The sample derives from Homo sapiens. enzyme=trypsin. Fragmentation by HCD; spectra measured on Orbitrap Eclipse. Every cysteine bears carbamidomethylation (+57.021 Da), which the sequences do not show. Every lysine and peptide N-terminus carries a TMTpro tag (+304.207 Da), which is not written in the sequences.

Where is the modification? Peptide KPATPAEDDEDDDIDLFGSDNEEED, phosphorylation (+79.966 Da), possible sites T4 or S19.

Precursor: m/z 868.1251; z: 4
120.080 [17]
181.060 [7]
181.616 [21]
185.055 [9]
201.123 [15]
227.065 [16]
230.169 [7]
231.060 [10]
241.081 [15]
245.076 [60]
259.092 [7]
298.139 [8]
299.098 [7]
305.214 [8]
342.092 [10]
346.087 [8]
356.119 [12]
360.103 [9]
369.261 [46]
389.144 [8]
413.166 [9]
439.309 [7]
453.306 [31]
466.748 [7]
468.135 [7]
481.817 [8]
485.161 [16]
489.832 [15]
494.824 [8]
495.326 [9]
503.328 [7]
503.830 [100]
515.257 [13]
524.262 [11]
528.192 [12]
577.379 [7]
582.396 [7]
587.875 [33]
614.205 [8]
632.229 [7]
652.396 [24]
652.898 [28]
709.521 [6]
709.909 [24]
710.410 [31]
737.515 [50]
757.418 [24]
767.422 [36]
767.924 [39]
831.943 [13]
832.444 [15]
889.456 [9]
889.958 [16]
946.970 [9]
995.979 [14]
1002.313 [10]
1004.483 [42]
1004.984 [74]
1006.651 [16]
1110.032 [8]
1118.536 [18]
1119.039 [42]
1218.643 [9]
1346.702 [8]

So it is S19: KPATPAEDDEDDDIDLFGS[Phospho]DNEEED. The observation of b4^2 at 503.830, b9^2 at 767.422 and b13^2 at 1004.483 is consistent with S19 and inconsistent with T4.

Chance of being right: 99%
Annotated peaks: 120.080 imm. F | 231.060 internal DD | 241.081 internal EE-H2O | 245.076 y2-H2O | 259.092 internal EE | 298.139 internal PAE | 305.214 tag ion | 342.092 internal EDD-H2O | 346.087 internal DDD | 360.103 internal EDD | 369.261 b1^2 | 413.166 internal PAED | 453.306 b3^2 | 494.824 b4-H2O^2 | 495.326 b4-H2O^2+i | 503.830 b4^2 | 528.192 internal PAEDD | 587.875 b6^2 | 652.396 b7^2 | 652.898 b7^2+i | 709.521 a1 | 709.909 b8^2 | 710.410 b8^2+i | 737.515 b1 | 767.422 b9^2 | 767.924 b9^2+i | 831.943 b10^2 | 832.444 b10^2+i | 889.456 b11^2 | 889.958 b11^2+i | 946.970 b12^2 | 995.979 b13-NH3^2 | 1004.483 b13^2 | 1004.984 b13^2+i | 1006.651 b4 | 1110.032 b15-NH3^2 | 1118.536 b15^2 | 1119.039 b15^2+i